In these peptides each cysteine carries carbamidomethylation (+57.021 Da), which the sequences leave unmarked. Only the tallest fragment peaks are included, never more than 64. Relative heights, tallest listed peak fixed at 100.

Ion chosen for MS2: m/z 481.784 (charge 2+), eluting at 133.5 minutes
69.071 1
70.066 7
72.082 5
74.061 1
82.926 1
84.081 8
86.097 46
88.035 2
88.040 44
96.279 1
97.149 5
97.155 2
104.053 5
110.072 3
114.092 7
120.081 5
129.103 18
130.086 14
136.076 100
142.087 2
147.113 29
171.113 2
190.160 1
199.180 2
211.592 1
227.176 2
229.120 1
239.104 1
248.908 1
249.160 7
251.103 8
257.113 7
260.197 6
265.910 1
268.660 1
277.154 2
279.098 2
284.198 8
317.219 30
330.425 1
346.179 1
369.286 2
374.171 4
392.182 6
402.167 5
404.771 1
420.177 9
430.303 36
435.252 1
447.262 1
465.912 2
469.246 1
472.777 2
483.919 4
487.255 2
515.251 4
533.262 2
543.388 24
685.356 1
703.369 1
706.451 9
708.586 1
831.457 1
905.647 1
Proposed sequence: (fo)-LDYILGLK
Assignment confidence: likely, 65%
Other possibilities: none close
Measured neutral mass: 961.553 Da
Annotation:
84.08: imm K-NH3
86.10: imm L/I
88.04: imm D
114.09: a1
129.10: y1-H2O
130.09: y1-NH3
136.08: imm Y
142.09: b1
147.11: y1
171.11: internal LG
199.18: internal IL-CO
227.18: internal IL
229.12: a2
239.10: b2-H2O
249.16: internal YI-CO
251.10: internal DY-CO
257.11: b2
260.20: y2
277.15: internal YI
279.10: internal DY
284.20: internal ILG
317.22: y3
392.18: a3
402.17: b3-H2O
420.18: b3
430.30: y4
447.26: internal YILG
472.78: precursor-H2O++
515.25: b4-H2O
533.26: b4
543.39: y5
685.36: b6-H2O
703.37: b6
706.45: y6

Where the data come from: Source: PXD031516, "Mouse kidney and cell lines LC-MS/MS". Sample from Mus musculus. Sample conditions: genotype: wild type. The digestion used trypsin. Fragmented using HCD.